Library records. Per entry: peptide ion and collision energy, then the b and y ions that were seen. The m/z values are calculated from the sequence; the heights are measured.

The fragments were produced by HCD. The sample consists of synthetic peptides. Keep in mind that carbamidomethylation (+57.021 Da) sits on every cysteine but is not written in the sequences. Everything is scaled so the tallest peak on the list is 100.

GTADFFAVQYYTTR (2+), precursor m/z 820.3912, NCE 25
159.076;11 b2,175.119;5 y1,230.114;3 b3,276.167;10 y2,345.140;27 b4
377.214;26 y3,492.209;32 b5,540.278;29 y4,574.790;3 y9^2,639.277;17 b6
648.325;3 y10^2,703.341;45 y5,710.314;17 b7,809.383;11 b8,831.400;89 y6
930.468;70 y7,937.441;4 b9,1001.505;100 y8,1100.505;3 b10,1148.573;75 y9
1263.568;2 b11,1295.642;20 y10,1410.669;10 y11,1481.706;3 y12

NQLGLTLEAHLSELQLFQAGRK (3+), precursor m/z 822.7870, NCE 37
147.113;11 y1,243.109;100 b2,356.193;27 b3,360.235;10 y3,413.214;11 b4
431.272;15 y4,559.331;18 y5,706.399;38 y6,763.926;15 y13^2,799.444;13 y14^2
819.484;29 y7,920.507;8 y16^2,947.542;27 y8,971.031;16 y17^2,1056.084;13 y19^2
1060.626;28 y9,1112.626;6 y20^2,1189.669;14 y10,1190.653;11 b11,1276.701;88 y11
1277.685;46 b12,1389.785;56 y12,1526.844;26 y13,1597.881;14 y14

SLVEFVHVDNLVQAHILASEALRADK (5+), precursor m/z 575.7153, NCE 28
147.113;22 y1,201.123;100 b2,300.192;11 b3,337.203;7 y6^2,429.234;7 b4
441.917;7 y12^3,445.241;11 y8^2,465.597;4 y13^3,480.759;4 y9^2,537.301;15 y10^2
541.306;11 y15^3,593.843;15 y11^2,617.015;7 y17^3,655.357;11 y18^3,662.373;26 y12^2
673.399;15 y6,675.371;7 b6,688.380;11 y19^3,691.709;4 b19^3,697.891;26 y13^2
734.066;56 y20^3,734.723;48 b20^3,761.920;52 y14^2,767.089;7 y21^3,802.442;11 y7
811.455;26 y15^2,816.112;26 y22^3,859.126;19 y23^3,867.997;4 y16^2,889.474;11 y8
960.511;11 y9,982.532;11 y18^2,1032.066;4 y19^2,1073.595;11 y10,1186.679;7 y11